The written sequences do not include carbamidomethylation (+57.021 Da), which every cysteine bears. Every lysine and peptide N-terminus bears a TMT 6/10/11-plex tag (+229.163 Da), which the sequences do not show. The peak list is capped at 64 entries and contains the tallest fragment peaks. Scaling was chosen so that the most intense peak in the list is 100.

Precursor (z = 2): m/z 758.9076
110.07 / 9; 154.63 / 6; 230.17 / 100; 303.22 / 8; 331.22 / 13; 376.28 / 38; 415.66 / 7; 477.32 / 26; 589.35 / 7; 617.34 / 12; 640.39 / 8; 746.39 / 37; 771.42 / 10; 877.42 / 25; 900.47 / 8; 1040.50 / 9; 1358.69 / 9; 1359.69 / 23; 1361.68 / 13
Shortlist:
1. TGGTAEMYTK	secure, 99%
PTMs: only the fixed ones | Calculated monoisotopic mass: 1515.8009 Da | Precursor error: -0.2 ppm | Bond coverage: 6 of 9 | Protein match: Ribosyldihydronicotinamide dehydrogenase [quinone] (NQO2, P16083) | Taxon: Homo sapiens | Stretches of unproven order: G2-A5
Identified fragments:
- intact tag, 230.17
- a1, 303.22
- b1, 331.22
- y1, 376.28
- y2, 477.32
- a5, 589.35
- b5, 617.34
- y3, 640.39
- b6, 746.39
- y4, 771.42
- b7, 877.42
- y5, 900.47
- b8, 1040.50

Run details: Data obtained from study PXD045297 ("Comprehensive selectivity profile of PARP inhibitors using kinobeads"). The material is from Homo sapiens. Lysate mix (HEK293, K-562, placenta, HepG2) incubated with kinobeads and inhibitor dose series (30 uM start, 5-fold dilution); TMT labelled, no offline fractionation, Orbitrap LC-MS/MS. The sample: material: lysate mix of HEK293, K-562, HepG2 cells and placenta; method: kinobeads pull-down, TMT labelled. enzyme=trypsin.